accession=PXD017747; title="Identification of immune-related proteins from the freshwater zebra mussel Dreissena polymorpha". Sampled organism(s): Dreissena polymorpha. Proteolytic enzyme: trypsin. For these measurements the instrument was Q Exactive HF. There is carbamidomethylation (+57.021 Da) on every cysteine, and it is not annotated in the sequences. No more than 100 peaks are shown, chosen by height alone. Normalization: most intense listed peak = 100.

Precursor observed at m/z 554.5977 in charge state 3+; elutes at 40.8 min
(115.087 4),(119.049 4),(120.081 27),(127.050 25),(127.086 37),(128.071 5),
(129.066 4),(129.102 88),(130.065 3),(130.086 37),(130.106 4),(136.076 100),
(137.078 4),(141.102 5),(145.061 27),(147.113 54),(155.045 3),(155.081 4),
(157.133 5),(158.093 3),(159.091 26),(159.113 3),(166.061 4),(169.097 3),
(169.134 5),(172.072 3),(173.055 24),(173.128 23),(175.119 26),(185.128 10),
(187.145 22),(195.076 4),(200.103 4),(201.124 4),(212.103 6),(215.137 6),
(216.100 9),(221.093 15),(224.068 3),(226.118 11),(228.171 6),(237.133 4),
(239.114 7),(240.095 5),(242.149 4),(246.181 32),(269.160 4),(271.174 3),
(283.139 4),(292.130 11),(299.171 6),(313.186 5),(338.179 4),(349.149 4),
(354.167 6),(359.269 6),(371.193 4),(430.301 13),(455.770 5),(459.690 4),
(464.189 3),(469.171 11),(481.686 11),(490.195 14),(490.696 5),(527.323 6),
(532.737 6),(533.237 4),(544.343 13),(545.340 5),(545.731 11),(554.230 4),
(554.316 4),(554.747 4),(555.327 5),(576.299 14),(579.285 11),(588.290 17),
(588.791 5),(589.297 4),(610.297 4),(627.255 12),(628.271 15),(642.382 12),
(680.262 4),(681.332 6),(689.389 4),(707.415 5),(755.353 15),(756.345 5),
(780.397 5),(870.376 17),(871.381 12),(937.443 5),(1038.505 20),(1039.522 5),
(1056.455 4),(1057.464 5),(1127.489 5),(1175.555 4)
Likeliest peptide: DGNTVHTDDYNALVK
Confidence: 0.99
Mods: none
Molecular formula: C70H108N20O27
Explained intensity: 46%
Bonds covered: 10 of 14
Source protein: RRM domain-containing protein (DPMN_042834, A0A9D4HZ43)
Position in protein: 17-31
Measured neutral mass: 1660.771 Da
Residues the ladder does not order: D1-G2, N3-V5
Identified fragments: imm. Y = 136.076, y(1)-H2O = 129.102, y(1) = 147.113, y(1)-NH3 = 130.086, y(2) = 246.181, a(2) = 145.061, b(2) = 173.055, y(9) = 1038.505, y(10)++ = 588.290, y(5) = 544.343, y(4) = 430.301, HTDD internal = 469.171, y(10)-H2O++ = 579.285, y(5)-NH3 = 527.323, y(3) = 359.269, NAL internal = 299.171, y(2)-H2O = 228.171, y(6) = 707.415, y(8) = 937.443, y(10)++ iso1 = 588.791, y(10) = 1175.555, y(1)-H2O iso1 = 130.106, imm. Y iso1 = 137.078, y(10)++ iso2 = 589.297, YNA internal = 349.149, b(2)-H2O = 155.045